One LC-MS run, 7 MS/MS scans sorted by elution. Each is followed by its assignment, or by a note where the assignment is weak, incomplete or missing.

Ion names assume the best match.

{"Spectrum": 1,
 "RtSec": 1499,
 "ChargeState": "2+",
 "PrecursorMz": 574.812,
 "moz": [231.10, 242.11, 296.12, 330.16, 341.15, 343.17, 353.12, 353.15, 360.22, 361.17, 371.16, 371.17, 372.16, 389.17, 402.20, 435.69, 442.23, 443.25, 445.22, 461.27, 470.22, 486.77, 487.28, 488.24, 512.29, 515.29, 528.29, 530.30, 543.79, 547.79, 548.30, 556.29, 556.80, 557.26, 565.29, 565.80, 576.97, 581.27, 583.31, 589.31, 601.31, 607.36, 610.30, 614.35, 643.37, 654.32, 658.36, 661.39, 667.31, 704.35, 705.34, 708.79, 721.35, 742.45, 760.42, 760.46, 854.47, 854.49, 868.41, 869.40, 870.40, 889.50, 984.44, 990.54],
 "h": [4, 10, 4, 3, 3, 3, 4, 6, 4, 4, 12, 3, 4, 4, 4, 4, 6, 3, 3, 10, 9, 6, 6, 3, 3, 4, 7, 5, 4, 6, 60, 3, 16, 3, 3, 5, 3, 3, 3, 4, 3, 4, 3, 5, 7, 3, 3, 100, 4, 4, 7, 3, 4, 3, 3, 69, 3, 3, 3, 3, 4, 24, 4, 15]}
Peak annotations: 661.39: y6 | 760.46: y7 | 548.30: y5 | 889.50: y8 | 990.54: y9 | 371.16: b4-H2O | 461.27: y4 | 242.11: b3-H2O | 470.22: b5-H2O | 643.37: y6-H2O | 486.77: y9-H2O^2 | 565.80: prec-H2O^2 | 530.30: y5-H2O | 402.20: int. STNV | 360.22: y3 | 361.17: a4 | 231.10: int. TQ[Deamidated] | 389.17: b4 | 330.16: int. TQ[Deamidated]V | 488.24: b5 | 601.31: b6 | 742.45: y7-H2O | 583.31: b6-H2O
Proposed sequence: GTTQ[Deamidated]VLSTNVK
ID confidence: almost certain

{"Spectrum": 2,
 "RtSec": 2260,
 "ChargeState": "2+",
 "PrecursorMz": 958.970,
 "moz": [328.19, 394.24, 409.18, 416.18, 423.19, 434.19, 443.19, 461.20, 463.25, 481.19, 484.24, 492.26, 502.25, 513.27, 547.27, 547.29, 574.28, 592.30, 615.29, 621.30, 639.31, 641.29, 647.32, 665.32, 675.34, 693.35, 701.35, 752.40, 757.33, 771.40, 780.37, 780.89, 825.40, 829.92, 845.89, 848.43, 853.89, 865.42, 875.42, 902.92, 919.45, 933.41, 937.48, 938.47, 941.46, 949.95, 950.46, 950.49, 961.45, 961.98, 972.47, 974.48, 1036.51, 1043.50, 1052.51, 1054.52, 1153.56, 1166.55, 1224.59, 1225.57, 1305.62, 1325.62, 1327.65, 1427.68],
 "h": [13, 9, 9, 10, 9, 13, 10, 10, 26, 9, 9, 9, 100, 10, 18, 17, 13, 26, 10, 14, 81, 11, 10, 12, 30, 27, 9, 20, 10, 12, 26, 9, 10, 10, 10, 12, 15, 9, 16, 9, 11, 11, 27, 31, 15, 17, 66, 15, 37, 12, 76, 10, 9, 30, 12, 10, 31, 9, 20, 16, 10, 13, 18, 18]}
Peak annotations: 502.25: y4 | 639.31: y5 | 950.46: prec-NH3^2 | 1153.56: y10 | 675.34: b6-H2O | 693.35: b6 | 937.48: y8 | 592.30: b5 | 1224.59: y11 | 752.40: y6 | 949.95: prec-H2O^2 | 621.30: y5-H2O | 574.28: b5-H2O | 1325.62: y12 | 1052.51: y9 | 865.42: b8 | 481.19: int. EYST | 484.24: y4-H2O | 423.19: int. YSTA
Proposed sequence: LVEYSTATN[Deamidated]GQIHPEEK
ID confidence: highly likely
Runners-up: LVEYSTATNGQ[Deamidated]IHPEEK - less likely
The site of the modification is ambiguous.

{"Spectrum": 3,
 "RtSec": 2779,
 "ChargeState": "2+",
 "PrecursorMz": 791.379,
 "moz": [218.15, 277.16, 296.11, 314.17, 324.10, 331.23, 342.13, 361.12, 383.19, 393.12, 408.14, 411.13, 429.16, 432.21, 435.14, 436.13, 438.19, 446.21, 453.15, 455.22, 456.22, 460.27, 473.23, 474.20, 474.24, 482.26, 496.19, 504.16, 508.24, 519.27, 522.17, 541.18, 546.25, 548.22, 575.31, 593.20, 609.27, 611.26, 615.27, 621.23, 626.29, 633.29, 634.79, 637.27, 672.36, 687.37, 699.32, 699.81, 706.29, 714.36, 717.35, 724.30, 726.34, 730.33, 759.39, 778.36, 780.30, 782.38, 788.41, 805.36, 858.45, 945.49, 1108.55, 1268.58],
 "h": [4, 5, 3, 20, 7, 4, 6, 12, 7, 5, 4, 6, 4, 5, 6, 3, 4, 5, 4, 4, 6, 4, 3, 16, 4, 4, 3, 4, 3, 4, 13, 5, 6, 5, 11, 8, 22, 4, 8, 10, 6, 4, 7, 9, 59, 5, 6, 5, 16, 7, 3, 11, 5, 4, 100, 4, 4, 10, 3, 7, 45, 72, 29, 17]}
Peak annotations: 945.49: y9 | 858.45: y8 | 1108.55: y10 | 609.27: a5 | 314.17: b3 | 1268.58: y11 | 474.20: b4 | 706.29: b6-H2O | 361.12: int. AEC[Carbamidomethyl] | 724.30: b6 | 637.27: b5 | 634.79: y11^2 | 699.32: y12^2 | 411.13: int. C[Carbamidomethyl]YS | 446.21: a4 | 393.12: int. C[Carbamidomethyl]YS-H2O | 218.15: y2 | 460.27: y4 | 331.23: y3
Proposed sequence: LAEC[Carbamidomethyl]YSISTN[Ammonia-loss]EIAK
ID confidence: more likely than not

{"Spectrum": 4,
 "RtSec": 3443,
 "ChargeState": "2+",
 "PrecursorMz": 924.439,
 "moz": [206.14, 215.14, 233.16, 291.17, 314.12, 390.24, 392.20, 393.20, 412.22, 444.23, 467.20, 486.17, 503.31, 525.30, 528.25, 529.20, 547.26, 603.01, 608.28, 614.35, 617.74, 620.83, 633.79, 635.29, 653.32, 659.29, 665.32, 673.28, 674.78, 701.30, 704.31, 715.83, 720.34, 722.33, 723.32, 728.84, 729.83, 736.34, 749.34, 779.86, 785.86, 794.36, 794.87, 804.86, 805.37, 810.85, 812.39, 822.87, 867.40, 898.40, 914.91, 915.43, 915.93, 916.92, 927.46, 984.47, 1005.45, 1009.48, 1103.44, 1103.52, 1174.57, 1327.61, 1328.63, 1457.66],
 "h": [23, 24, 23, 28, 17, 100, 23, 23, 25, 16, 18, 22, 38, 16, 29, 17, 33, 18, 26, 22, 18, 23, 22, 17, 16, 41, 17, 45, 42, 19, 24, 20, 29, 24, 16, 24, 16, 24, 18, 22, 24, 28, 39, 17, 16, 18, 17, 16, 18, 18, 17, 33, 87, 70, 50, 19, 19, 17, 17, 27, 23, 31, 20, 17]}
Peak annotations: 390.24: y4 | 915.93: prec-NH3^2 | 927.46: y8 | 794.87: y15^2+i | 503.31: y5 | 915.43: prec-H2O^2 | 1327.61: y13 | 794.36: y15^2 | 291.17: y3 | 608.28: b5 | 728.84: y14^2 | 785.86: y15-NH3^2 | 736.34: b7 | 233.16: a2 | 392.20: b3 | 984.47: y9
Proposed sequence: FIMESGAQGC[Carbamidomethyl]EIIVSGK and a sodium ion in place of a proton (+21.982 Da), position not fixed by the fragments
ID confidence: highly likely

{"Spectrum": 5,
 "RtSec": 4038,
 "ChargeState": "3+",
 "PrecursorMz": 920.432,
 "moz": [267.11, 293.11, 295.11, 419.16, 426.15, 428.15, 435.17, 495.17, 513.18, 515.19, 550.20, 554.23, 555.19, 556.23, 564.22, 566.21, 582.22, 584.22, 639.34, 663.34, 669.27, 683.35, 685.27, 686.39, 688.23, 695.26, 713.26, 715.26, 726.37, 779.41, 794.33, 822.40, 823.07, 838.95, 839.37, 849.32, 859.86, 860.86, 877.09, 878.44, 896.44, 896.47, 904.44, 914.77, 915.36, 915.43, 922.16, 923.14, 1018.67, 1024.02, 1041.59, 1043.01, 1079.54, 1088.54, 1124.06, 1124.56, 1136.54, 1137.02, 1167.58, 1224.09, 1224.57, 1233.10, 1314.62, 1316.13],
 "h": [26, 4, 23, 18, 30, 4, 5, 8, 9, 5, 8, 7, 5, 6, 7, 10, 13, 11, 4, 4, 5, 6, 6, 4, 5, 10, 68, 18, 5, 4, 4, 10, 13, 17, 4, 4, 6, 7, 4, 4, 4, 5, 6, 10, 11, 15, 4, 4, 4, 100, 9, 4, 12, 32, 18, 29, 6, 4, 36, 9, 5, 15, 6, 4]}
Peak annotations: nothing assigned
Proposed sequence: no confident match

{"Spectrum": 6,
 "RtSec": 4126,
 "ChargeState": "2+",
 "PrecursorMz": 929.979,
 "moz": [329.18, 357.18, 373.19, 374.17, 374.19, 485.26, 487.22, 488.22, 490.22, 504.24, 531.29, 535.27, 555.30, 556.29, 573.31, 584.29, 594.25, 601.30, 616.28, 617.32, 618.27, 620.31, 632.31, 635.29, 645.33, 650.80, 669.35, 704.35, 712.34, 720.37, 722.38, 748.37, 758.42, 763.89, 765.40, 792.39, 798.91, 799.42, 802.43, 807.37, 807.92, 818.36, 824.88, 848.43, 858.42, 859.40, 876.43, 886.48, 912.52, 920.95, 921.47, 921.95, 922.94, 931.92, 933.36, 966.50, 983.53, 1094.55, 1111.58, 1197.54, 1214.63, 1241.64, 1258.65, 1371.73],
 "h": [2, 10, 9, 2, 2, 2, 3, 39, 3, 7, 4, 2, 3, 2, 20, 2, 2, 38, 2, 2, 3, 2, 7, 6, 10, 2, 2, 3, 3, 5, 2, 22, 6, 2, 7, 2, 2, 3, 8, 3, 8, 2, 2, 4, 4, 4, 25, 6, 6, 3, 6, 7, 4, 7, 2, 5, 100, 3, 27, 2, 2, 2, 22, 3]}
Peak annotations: 983.53: y8 | 488.22: b4 | 601.30: b5 | 1111.58: y9 | 876.43: b7 | 748.37: b6 | 1258.65: y10 | 573.31: a5 | 357.18: int. IQD | 645.33: y5 | 373.19: b3 | 807.92: y13^2 | 504.24: int. QDIF | 758.42: y6 | 886.48: y7 | 921.47: prec-NH3^2 | 966.50: y8-NH3 | 858.42: b7-H2O | 531.29: y4 | 859.40: b7-NH3 | 848.43: a7 | 1371.73: y11 | 1094.55: y9-NH3 | 1214.63: b10 | 556.29: y9^2 | 798.91: y13-H2O^2 | 1241.64: y10-NH3
Proposed sequence: MIQDIFQPQLNNE[Methyl]VR
ID confidence: more likely than not
Runners-up: MIQDIFQPQLNNEVR[Methyl] - less likely
The site of the modification is ambiguous.

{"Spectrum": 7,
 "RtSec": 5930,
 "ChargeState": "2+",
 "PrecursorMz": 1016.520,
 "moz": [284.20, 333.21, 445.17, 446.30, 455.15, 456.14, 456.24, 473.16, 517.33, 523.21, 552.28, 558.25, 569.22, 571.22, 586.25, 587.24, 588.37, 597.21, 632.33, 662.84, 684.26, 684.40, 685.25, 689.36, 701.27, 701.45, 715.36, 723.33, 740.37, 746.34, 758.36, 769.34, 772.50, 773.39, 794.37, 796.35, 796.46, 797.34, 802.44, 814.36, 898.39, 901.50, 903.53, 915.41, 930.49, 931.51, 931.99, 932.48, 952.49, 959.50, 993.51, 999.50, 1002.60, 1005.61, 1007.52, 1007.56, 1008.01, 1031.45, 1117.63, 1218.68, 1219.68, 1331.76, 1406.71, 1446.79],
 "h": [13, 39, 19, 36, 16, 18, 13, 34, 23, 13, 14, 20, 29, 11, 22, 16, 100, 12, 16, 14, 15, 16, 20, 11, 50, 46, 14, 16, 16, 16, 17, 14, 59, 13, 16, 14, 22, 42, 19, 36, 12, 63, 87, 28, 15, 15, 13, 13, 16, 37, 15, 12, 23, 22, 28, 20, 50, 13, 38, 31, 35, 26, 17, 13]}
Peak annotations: 588.37: y6 | 903.53: y9 | 772.50: y8 | 1008.01: prec-NH3^2 | 701.27: b7 | 701.45: y7 | 797.34: b8-NH3 | 333.21: y3 | 1117.63: y11 | 959.50: y19^2 | 446.30: y4 | 814.36: b8 | 1219.68: y12+i | 473.16: b5 | 1218.68: y12 | 569.22: b6-NH3 | 915.41: b9 | 1007.52: prec-H2O^2 | 1331.76: y13 | 517.33: y5 | 1002.60: y10 | 586.25: b6 | 558.25: a6 | 445.17: a5 | 456.14: b5-NH3 | 455.15: b5-H2O | 684.26: b7-NH3 | 796.35: b8-H2O | 284.20: int. AIV | 1446.79: y14 | 898.39: b9-NH3
Proposed sequence: NGN[Deamidated]GELDITDVMALAAIVSK
ID confidence: about even
Runners-up: N[Deamidated]GNGELDITDVMALAAIVSK - less likely
The site of the modification is ambiguous.

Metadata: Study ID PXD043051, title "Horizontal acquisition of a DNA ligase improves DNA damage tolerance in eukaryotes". The sample was taken from Adineta vaga. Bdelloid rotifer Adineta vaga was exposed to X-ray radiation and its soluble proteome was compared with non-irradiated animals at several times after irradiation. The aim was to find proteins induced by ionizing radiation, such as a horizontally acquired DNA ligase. Experimental condition: material: whole animal soluble protein extract. Proteins were cut into peptides with trypsin. Note that the instrument was timsTOF Pro.